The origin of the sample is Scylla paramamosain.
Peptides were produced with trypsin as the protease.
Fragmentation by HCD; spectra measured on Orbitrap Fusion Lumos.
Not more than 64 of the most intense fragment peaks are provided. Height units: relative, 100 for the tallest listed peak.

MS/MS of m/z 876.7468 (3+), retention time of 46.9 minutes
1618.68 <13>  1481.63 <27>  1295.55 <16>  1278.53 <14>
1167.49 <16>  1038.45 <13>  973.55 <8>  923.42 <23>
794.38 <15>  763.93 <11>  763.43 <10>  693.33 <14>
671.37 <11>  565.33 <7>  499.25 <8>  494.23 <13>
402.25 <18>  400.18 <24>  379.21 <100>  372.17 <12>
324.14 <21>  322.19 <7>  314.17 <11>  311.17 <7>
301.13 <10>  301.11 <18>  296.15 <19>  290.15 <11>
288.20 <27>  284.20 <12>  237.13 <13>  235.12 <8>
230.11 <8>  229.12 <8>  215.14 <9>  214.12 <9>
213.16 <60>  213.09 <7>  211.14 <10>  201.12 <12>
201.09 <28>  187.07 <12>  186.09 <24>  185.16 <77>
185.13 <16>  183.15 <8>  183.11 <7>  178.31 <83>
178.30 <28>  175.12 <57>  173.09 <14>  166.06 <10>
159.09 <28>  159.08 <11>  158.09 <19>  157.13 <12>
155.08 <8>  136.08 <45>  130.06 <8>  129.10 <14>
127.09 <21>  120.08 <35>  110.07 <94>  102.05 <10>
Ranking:
  VLAEVNADVVHWQEDETAQDGFR (0.99)
Mods: none | Molecular formula: C114H170N32O40 | Cleavages seen: 14 of 22 | Residues whose order the peaks leave open: V1-L2, E4-V10, A18-Q19
Ion assignments: {"102.05": "imm. E", "110.07": "imm. H", "120.08": "imm. F", "155.08": "int. TA-H2O", "157.13": "int. LA-CO", "158.09": "y(1)-NH3", "159.08": "int. AD-CO", "159.09": "imm. W", "173.09": "int. TA", "175.12": "y(1)", "185.13": "int. LA", "185.16": "a(2)", "186.09": "int. NA", "187.07": "int. AD", "201.09": "int. AE", "201.12": "int. EV-CO", "213.16": "b(2)", "214.12": "int. VN", "229.12": "int. EV", "237.13": "int. VH", "284.20": "b(3)", "296.15": "int. HW-CO", "301.11": "int. NAD", "314.17": "int. LAE", "322.19": "y(2)", "324.14": "int. HW", "379.21": "y(3)", "400.18": "int. VNAD", "494.23": "y(4)", "693.33": "y(6)", "794.38": "y(7)", "923.42": "y(8)", "1038.45": "y(9)", "1167.49": "y(10)", "1278.53": "y(11)-NH3", "1295.55": "y(11)", "1481.63": "y(12)", "1618.68": "y(13)"}